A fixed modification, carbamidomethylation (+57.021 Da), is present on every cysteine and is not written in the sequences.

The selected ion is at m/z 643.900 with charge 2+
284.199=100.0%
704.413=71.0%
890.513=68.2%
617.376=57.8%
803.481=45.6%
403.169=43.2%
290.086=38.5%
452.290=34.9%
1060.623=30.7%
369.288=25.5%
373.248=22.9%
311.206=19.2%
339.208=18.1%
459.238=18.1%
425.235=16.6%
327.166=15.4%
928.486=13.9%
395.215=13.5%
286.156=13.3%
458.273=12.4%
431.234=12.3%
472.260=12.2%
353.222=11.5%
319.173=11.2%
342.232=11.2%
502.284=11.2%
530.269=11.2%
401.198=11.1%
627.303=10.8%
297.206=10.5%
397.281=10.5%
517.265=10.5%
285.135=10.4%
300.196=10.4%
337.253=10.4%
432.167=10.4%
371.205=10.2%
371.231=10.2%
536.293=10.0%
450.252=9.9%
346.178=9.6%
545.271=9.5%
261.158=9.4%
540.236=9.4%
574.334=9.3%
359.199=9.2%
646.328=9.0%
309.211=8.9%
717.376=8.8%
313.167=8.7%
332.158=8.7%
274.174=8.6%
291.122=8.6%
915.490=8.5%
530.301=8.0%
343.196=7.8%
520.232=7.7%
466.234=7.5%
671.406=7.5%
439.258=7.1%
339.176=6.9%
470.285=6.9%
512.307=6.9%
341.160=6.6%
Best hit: LLGLSVSPFVVR [99%]
Chemical formula: C61H103N15O15
Theoretical neutral mass: 1285.7758 Da
Share of listed intensity explained: 40%
Cleavages seen: 6 of 11
Protein: Glutathione S-transferase (LOC123435347, F2DGU9)
Taxon: Hordeum vulgare
Neutral mass: 1285.785 Da
Residues whose order the peaks leave open: P8-R12
Assigned peaks: 284.199 is b3 | 704.413 is y6 | 890.513 is y8 | 617.376 is y5 | 803.481 is y7 | 1060.623 is y10 | 369.288 is a4 | 431.234 is internal VSPF | 397.281 is b4 | 300.196 is internal LSV | 371.231 is internal LGLS

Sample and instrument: Sample species: Hordeum vulgare. Sample details: strain: Morex. Cleaved with trypsin. Instrument of acquisition: maXis.